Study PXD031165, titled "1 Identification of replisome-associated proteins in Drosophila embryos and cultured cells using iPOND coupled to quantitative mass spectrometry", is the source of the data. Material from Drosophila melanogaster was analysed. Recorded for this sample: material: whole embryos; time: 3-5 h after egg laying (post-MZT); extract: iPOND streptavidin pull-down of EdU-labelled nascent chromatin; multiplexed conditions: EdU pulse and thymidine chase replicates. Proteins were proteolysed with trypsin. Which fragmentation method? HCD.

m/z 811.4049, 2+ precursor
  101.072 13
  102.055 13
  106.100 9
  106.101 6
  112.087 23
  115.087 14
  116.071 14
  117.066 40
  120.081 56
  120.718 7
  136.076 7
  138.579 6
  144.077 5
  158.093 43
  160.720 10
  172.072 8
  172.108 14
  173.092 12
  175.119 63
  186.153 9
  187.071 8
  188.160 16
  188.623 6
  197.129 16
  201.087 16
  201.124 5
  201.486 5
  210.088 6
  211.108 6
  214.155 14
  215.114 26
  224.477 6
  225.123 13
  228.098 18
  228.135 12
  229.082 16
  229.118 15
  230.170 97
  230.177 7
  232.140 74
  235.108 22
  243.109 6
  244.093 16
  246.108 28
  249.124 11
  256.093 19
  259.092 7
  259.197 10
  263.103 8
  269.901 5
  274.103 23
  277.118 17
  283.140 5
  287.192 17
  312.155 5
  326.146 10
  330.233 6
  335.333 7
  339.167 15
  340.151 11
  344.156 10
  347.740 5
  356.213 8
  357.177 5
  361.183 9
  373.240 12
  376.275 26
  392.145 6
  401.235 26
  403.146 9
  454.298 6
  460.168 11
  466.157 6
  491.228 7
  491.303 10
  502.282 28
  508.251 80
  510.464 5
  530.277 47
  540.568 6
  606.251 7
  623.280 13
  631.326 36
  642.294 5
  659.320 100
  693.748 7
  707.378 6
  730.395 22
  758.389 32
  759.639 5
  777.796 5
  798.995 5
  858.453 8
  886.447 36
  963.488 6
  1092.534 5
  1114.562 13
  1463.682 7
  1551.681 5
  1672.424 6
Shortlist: {"(+229.16)-GNEEVQIDFEGR": 0.99}
PTMs: a TMT 6/10/11-plex tag on the N-terminus | Elemental formula: C66[13C]4H109N18[15N]O25 | Precursor mass error: +0.4 ppm | Matched intensity: 66% | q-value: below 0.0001 | Protein's organism: Drosophila melanogaster | Neutral mass: 1620.795 Da | Order not fixed by the main ion series: none
What each peak is:
immonium Q: 101.072
immonium E: 102.055
immonium R-NH3: 112.087
immonium F: 120.081
y1-NH3: 158.093
y1: 175.119
internal EG: 187.071
internal EV-CO: 201.124
internal EV-H2O: 211.108
y2-NH3: 215.114
internal VQ: 228.135
internal EV: 229.118
cleaved tag: 230.170
y2: 232.140
internal DF-CO: 235.108
internal NE: 244.093
internal FE-CO: 249.124
internal EE: 259.092
a1: 259.197
internal DF: 263.103
internal FE: 277.118
b1: 287.192
internal EVQ-H2O: 339.167
y3-NH3: 344.156
internal EVQ: 357.177
y3: 361.183
a2: 373.240
internal DFE: 392.145
b2: 401.235
y4-NH3: 491.228
a3: 502.282
y4: 508.251
b3: 530.277
y5-NH3: 606.251
y5: 623.280
a4: 631.326
b4-NH3: 642.294
b4: 659.320
a5: 730.395
b5: 758.389
a6: 858.453
b6: 886.447
y8: 963.488
y9: 1092.534
b8: 1114.562